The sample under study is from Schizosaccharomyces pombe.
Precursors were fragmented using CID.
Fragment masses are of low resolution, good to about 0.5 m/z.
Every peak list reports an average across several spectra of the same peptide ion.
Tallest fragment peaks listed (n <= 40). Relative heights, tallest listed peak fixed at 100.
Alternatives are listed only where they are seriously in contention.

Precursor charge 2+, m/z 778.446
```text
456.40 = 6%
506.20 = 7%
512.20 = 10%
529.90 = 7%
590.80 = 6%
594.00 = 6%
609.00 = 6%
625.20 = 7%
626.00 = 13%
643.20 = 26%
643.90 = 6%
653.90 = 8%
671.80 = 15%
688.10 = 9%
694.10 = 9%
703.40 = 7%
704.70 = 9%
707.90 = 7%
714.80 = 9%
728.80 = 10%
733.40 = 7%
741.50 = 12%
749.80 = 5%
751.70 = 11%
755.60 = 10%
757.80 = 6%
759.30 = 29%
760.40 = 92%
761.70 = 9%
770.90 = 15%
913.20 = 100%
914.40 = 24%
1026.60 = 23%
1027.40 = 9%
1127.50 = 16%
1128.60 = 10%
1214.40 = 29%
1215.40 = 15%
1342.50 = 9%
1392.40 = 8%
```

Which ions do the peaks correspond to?
703.40 (y(6)), 913.20 (y(8)), 1026.60 (y(9)), 1127.50 (y(10)), 1214.40 (y(11)), 1342.50 (y(12)), 671.80 (y(12) 2+), 728.80 (y(13) 2+), 529.90 (b(5)), 643.20 (b(6)), 512.20 (b(5)-H2O), 625.20 (b(6)-H2O), 626.00 (b(6)-NH3), 1027.40 (y(9) isotope), 1128.60 (y(10) isotope), 1215.40 (y(11) isotope)

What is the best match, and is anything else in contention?
VNQSTLPIWVLASK [99%]

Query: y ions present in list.
y6, y8, y9, y10, y11, y12 and y13.